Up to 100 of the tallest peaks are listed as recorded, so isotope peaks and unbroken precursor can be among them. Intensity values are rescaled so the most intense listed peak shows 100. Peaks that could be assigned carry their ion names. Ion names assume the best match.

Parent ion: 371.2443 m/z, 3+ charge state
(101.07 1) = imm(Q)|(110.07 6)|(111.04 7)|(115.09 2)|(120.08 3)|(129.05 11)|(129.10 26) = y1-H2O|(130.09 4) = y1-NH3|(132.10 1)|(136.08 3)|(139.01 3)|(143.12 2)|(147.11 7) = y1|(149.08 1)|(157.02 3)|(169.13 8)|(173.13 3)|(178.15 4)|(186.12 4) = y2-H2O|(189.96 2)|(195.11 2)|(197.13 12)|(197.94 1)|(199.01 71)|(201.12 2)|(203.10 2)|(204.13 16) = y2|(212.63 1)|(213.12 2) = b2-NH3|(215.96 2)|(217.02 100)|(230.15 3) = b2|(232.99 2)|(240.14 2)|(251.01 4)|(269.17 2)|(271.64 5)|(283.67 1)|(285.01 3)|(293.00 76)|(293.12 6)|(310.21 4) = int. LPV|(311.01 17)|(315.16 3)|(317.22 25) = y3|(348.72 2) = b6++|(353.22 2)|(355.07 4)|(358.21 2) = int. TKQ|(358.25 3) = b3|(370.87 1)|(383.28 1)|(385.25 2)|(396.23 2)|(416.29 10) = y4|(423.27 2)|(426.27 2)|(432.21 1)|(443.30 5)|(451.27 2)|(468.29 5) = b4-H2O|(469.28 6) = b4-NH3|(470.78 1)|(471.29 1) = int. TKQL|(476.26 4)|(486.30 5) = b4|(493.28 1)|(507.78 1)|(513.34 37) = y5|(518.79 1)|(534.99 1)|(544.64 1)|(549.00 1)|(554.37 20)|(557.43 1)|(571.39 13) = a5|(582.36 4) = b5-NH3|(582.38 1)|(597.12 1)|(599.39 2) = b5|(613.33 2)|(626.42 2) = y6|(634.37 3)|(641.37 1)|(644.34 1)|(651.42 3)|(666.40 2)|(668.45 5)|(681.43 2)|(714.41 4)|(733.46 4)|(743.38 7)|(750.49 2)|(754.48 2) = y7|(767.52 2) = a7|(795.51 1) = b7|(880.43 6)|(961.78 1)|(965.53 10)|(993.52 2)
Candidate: KTKQLPVLGK, probability 99%
Modified residues: none
Chemical formula: C51H94N14O13
Calculated monoisotopic mass: 1110.7125 Da
Mass error: -1.3 ppm
Backbone bonds with an ion: 8 of 9
Observed mass: 1110.711 Da
Residues whose order the peaks leave open: K1-T2

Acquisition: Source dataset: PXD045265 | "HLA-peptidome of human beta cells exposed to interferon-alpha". Organism: Homo sapiens. Sample details: strain: ECN90 beta-cell line; material: pancreatic beta cells; treatment: interferon-alpha; fraction: even HPLC fractions pool. No protease digestion was performed before the peptides were measured. The mass spectrometer used for acquisition was Q Exactive HF.